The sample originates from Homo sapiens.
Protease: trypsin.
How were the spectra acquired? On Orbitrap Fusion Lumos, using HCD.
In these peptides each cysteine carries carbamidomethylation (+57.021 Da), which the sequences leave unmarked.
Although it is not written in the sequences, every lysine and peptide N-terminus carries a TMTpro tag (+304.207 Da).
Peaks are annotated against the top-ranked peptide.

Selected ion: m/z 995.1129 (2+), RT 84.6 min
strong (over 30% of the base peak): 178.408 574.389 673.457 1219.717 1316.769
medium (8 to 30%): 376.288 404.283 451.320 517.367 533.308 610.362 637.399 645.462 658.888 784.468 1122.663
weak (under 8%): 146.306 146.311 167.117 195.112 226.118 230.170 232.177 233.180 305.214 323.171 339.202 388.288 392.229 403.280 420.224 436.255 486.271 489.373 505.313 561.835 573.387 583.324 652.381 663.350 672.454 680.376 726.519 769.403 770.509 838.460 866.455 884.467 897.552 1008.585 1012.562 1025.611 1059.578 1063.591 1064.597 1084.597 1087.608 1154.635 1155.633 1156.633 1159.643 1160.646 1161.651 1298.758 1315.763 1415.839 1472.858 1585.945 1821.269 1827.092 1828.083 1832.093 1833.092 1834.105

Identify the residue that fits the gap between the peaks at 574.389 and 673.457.
The spacing of 99.068 matches valine (V), whose residue mass is 99.068.

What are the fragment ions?
167.117: internal PP-CO; 195.112: internal PP; 226.118: internal PQ; 305.214: intact tag; 323.171: internal PPQ; 339.202: internal PQI; 376.288: a(1)+; 404.283: b(1)+; 420.224: internal PPPQ; 436.255: internal PPQI; 451.320: y(1)+; 486.271: internal PQIF; 489.373: a(2)+; 517.367: b(2)+; 533.308: internal PPPQI; 561.835: y(6)++; 574.389: b(3)+; 583.324: internal PPQIF; 610.362: y(7)++; 637.399: y(2)+; 645.462: a(4)+; 658.888: y(8)++; 673.457: b(4)+; 680.376: internal PPPQIF; 769.403: internal PPQIFW; 770.509: b(5)+; 784.468: y(3)+; 897.552: y(4)+; 1008.585: y(5)-NH3+; 1025.611: y(5)+; 1122.663: y(6)+; 1219.717: y(7)+; 1316.769: y(8)+; 1415.839: y(9)+; 1472.858: y(10)+; 1585.945: y(11)+

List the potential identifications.
VLGVPPPQIFWK
Conf.: 99%
Other possibilities: none